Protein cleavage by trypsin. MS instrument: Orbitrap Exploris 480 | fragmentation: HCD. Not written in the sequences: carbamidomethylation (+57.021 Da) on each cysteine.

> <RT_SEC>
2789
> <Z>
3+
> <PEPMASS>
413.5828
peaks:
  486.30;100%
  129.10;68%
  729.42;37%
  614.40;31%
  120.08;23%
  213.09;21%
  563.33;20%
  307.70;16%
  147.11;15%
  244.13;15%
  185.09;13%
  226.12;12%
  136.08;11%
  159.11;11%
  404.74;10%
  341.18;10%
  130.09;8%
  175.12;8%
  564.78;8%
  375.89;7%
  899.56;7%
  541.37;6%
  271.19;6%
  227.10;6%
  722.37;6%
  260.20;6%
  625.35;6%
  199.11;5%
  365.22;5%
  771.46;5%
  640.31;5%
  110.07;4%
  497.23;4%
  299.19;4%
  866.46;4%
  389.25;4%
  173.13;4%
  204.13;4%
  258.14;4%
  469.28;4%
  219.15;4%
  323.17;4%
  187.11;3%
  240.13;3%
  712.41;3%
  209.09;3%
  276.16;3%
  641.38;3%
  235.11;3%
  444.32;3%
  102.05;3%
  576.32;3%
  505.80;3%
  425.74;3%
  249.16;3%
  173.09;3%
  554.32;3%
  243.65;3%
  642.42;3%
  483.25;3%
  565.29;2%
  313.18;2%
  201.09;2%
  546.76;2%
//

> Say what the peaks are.
m/z 147.11: y_1 +K
m/z 260.20: y_2 +I
m/z 444.32: y_4 +AI
m/z 541.37: y_5 +P
m/z 271.19: y_5++
m/z 642.42: y_6 +T
m/z 771.46: y_7 +E
m/z 899.56: y_8 +K
m/z 563.33: y_10++ +PE
m/z 375.89: y_10+++
m/z 866.46: b_8
m/z 129.10: y_1-H2O
m/z 130.09: y_1-NH3
m/z 505.80: y_9-H2O++
m/z 102.05: Imm-E

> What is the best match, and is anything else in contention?
LPEKETPAIIK
Probability: 0.99